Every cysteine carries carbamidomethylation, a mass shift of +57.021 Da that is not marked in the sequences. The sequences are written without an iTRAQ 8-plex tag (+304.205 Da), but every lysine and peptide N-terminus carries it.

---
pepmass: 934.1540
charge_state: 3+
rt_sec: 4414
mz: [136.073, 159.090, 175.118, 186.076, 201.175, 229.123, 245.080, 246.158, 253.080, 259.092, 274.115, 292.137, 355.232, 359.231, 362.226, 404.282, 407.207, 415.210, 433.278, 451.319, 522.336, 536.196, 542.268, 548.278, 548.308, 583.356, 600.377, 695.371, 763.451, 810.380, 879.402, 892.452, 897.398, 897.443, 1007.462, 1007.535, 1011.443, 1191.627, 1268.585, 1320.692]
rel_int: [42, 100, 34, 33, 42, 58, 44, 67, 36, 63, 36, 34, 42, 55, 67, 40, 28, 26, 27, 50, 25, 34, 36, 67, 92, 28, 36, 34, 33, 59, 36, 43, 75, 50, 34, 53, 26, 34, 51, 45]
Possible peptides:
1) GADFDSWGQLVEAIDEYQILAR, 99%
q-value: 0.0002 | Neutral mass: 2799.440 Da | Stretches of unproven order: G1-A2, W7-Q9, L10-V11, A13-I14, D15-E16, Q18-L20
Explained peaks:
175.118 y1 +R
246.158 y2 +A
600.377 y5 +QIL
763.451 y6 +Y
1007.535 y8 +DE
1191.627 y10 +AI
1320.692 y11 +E
433.278 b2 +GA
548.308 b3 +D
695.371 b4 +F
810.380 b5 +D
897.443 b6 +S
1268.585 b9 +WGQ
583.356 y5-17
879.402 b6-18
245.080 int. DE
159.090 immonium W

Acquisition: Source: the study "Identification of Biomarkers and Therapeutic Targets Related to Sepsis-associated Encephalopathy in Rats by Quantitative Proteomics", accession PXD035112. Species of origin: Rattus norvegicus. Conditions of this sample: strain: Sprague-Dawley; material: whole brain tissue; time: 24 h after surgery; mixed groups: cecal ligation and puncture sepsis and sham surgery. The digesting enzyme was trypsin. Mass spectrometer used: TripleTOF 5600.